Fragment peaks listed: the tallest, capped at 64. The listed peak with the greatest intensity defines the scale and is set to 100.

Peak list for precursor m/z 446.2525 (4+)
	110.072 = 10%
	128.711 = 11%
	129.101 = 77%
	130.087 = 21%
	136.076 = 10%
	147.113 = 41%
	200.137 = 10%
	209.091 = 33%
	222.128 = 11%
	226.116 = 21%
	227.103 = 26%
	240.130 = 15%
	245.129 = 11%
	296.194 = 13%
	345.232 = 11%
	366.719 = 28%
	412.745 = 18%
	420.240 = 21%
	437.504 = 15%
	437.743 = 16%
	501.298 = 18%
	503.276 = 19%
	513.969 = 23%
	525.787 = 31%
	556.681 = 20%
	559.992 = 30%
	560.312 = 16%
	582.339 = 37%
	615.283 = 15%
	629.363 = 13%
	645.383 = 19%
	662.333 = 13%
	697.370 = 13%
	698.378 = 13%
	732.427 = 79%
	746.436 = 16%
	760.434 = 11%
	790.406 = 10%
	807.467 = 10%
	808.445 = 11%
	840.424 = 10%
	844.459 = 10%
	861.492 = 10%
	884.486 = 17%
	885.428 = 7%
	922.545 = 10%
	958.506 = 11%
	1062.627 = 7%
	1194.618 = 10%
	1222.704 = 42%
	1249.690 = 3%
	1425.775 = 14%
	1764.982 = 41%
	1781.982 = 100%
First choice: NKQRPISPESGEKLAK (prob. 90%)
Modified residues: none | Monoisotopic mass: 1780.9795 Da | Taxon: Cyprinus carpio | Observed mass: 1780.981 Da | Residues the ladder does not order: N1-S7, P8-E9, K13-A15
Assigned peaks: y1-H2O 129.101 | y1-NH3 130.087 | y1 147.113 | y2-H2O 200.137 | b2-NH3 226.116 | y7²⁺ 366.719 | b7²⁺ 412.745 | b9²⁺ 525.787 | y6 645.383 | b12²⁺ 662.333 | y7 732.427 | y9 958.506 | b11 1194.618 | prec 1781.982

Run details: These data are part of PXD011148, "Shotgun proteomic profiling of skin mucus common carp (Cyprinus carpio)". Taxon: Cyprinus carpio. Sample conditions: material: skin mucus; treatment: non-exposed control; group: non-exposed control. The digest was prepared with trypsin. Mass spectrometer: TripleTOF 5600.